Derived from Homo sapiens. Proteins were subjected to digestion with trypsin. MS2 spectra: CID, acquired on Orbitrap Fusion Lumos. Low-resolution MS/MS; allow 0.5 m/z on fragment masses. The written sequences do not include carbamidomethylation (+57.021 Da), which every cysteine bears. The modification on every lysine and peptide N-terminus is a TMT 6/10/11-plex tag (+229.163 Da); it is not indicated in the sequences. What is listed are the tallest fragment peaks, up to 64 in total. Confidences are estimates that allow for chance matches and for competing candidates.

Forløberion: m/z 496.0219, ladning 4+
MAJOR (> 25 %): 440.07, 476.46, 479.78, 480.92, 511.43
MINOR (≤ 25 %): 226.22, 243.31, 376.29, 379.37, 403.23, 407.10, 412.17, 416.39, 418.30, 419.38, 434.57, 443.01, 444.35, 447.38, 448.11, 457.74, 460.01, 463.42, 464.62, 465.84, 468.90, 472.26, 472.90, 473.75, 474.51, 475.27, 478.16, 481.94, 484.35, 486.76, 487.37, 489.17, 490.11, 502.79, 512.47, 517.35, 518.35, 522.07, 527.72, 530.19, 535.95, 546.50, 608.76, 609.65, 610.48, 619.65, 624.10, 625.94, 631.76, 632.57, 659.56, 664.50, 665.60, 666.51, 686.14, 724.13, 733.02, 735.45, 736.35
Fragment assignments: 418.30: y4, 664.50: y6 +FV, 735.45: y7 +A, 480.92: y9^2 +PQ, 511.43: b6^2, 659.56: b9^2 +PQA, 489.17: y13^3 or b10^3, 517.35: y5 or b2, 733.02: y13^2 or b10^2, 419.38: y4 M+1, 665.60: y6 M+1, 736.35: y7 M+1
Best hit: TWRPNHPQAFVGSVR (confidence 0.95)
Elemental formula: C87[13C]4H138N27[15N]O22
Calculated monoisotopic mass: 1980.0645 Da
Precursor error: -3.0 ppm
Intensity explained: 43%
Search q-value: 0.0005
From protein: Thyroid transcription factor 1-associated protein 26 (CCDC59, Q9P031)
Residues: 36-50
Measured neutral mass: 1980.058 Da
Order not shown by the fragments: T1-H6, P7-Q8, F10-V11, G12-R15